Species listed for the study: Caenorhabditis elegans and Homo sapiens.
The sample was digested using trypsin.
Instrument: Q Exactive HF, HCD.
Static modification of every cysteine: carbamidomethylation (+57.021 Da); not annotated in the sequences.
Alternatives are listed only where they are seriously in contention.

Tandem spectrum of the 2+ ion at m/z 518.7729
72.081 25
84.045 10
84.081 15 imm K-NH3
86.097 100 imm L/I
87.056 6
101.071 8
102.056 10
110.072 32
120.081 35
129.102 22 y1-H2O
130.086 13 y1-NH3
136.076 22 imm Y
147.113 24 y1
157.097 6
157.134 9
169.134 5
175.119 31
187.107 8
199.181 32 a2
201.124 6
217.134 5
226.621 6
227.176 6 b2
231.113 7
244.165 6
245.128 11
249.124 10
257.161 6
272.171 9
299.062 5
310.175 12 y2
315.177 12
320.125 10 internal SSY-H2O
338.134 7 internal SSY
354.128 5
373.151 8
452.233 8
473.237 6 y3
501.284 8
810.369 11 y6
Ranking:
1) ILSSYYYK, probable, 95%
Modified residues: none
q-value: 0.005
Protein match: Carboxypeptidase (CELE_Y16B4A.2, K8ESM2)
Protein's organism: Caenorhabditis elegans
Precursor neutral mass: 1035.531 Da
Residues whose order the peaks leave open: S3-Y5